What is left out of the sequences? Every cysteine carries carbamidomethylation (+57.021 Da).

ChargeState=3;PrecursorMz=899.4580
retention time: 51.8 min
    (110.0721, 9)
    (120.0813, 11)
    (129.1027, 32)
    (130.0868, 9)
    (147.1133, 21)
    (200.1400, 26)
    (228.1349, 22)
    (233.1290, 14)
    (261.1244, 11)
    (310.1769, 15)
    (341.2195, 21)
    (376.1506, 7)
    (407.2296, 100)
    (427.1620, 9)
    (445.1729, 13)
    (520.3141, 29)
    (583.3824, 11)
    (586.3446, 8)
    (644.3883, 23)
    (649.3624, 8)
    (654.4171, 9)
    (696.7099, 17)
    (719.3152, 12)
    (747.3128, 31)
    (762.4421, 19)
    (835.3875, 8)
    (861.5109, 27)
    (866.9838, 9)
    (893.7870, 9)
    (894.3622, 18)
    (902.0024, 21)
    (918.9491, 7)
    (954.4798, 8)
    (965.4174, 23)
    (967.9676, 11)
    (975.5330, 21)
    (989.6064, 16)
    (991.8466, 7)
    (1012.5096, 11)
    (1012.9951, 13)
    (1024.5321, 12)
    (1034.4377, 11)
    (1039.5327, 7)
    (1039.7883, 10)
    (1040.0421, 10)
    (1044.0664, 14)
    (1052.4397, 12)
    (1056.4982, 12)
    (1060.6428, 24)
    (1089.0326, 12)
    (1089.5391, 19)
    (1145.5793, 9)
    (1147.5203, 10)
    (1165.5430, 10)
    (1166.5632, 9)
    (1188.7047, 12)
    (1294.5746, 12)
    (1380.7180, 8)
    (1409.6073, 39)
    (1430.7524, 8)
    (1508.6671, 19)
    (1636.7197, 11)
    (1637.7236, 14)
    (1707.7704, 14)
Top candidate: (pyro)-QYTSFHFASLEDVQAKVLEIPYK (prob. 99%)
PTMs: cyclisation to pyroglutamate on the N-terminus
Chemical formula: C127H186N28O37
Theoretical neutral mass: 2695.3534 Da
Share of listed intensity explained: 78%
Bond coverage: 19 of 22
From protein: Serpin B3 (SERPINB3, P29508)
Organism: Homo sapiens
Labelled peaks:
* 407.2296 = y3
* 1409.6073 = b12
* 129.1027 = y1-H2O
* 747.3128 = b6
* 520.3141 = y4
* 861.5109 = y7
* 200.1400 = AK internal
* 1060.6428 = y9
* 644.3883 = y11++
* 965.4174 = b8
* 228.1349 = VQ internal
* 147.1133 = y1
* 975.5330 = y17++
* 902.0024 = y16++
* 1508.6671 = b13
* 1089.5391 = b19++ isotope
* 762.4421 = y6
* 989.6064 = y8
* 310.1769 = y2
* 233.1290 = PY-CO internal
* 1707.7704 = b15
* 1637.7236 = b14 isotope
* 1044.0664 = y18++
* 445.1729 = b4-H2O
* 719.3152 = a6
* 1052.4397 = b9
* 1089.0326 = b19++
* 1294.5746 = b11
* 1188.7047 = y10
* 1636.7197 = b14
* 967.9676 = b17++
* 261.1244 = PY internal
* 1034.4377 = b9-H2O
* 120.0813 = F immonium
* 1147.5203 = b10-H2O
* 1165.5430 = b10
* 130.0868 = y1-NH3
* 893.7870 = parent-NH3+++
* 110.0721 = H immonium
* 1145.5793 = b20++
* 649.3624 = y5
* 586.3446 = y10-NH3++
* 376.1506 = b3

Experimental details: The sample material stems from Homo sapiens. The sample was digested using trypsin. The experiment used HCD for fragmentation.